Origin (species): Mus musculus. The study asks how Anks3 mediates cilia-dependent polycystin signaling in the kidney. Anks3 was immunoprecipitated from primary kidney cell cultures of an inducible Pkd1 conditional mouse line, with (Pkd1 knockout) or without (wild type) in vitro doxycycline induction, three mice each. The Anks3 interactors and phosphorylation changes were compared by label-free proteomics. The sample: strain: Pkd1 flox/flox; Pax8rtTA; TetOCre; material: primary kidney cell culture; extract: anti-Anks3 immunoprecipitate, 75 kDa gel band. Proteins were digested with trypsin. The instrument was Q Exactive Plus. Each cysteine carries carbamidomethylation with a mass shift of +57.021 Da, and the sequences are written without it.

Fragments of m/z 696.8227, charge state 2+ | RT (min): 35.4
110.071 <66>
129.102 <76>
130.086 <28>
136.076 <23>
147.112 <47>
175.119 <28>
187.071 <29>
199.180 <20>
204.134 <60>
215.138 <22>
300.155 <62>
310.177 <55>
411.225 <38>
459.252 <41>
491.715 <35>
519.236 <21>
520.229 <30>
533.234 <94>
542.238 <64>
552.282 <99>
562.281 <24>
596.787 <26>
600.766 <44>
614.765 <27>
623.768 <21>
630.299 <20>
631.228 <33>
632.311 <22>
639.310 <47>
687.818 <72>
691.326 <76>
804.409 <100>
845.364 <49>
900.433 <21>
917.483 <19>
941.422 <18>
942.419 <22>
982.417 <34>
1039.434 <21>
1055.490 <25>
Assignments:
y_1: 147.112
y_2: 310.177
y_3: 411.225
y_10(2+): 639.310
b_5: 631.228
b_7: 845.364
b_8: 982.417
b_8(2+): 491.715
b_9(2+): 542.238
b_10(2+): 623.768
y_1-H2O: 129.102
y_1-NH3: 130.086
y_5-NH3: 632.311
y_10-H2O(2+): 630.299
b_9-H2O(2+): 533.234
b_10-H2O(2+): 614.765
p-H2O(2+): 687.818
int(IT): 215.138
H immonium: 110.071
Y immonium: 136.076
Rank 1: DDREDITHTYK, probability 99%
Precursor mass error: -0.6 ppm
Share of listed intensity explained: 53%
Bonds covered: 6 of 10
Taxon: Mus musculus
Precursor neutral mass: 1391.631 Da
Order not shown by the fragments: D2-D5, I6-T7